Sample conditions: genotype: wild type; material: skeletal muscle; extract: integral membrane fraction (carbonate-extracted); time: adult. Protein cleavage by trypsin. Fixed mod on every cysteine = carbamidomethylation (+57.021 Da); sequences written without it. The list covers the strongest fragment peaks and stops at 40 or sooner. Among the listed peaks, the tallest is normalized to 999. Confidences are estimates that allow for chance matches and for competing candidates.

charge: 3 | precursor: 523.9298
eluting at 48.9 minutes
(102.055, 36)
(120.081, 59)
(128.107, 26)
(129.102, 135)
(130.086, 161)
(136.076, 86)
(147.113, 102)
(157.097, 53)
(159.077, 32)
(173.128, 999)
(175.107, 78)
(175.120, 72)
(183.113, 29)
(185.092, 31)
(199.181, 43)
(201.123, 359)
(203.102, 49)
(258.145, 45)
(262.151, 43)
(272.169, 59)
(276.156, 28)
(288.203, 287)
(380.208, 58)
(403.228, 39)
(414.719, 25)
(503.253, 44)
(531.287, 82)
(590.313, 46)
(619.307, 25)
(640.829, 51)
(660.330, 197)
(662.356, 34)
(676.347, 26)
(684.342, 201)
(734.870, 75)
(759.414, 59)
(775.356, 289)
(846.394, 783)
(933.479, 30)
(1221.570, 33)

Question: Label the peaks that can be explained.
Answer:
y1: 147.113
y2: 276.156
y9++: 590.313
y10++: 640.829
y11++: 684.342
y12++: 734.870
b2: 203.102
y1-H2O: 129.102
y1-NH3: 130.086
y2-H2O: 258.145
b2-H2O: 185.092
a2: 175.107
imm E: 102.055
imm F: 120.081

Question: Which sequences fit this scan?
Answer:
- TTSTLQREETFEK | high, 99%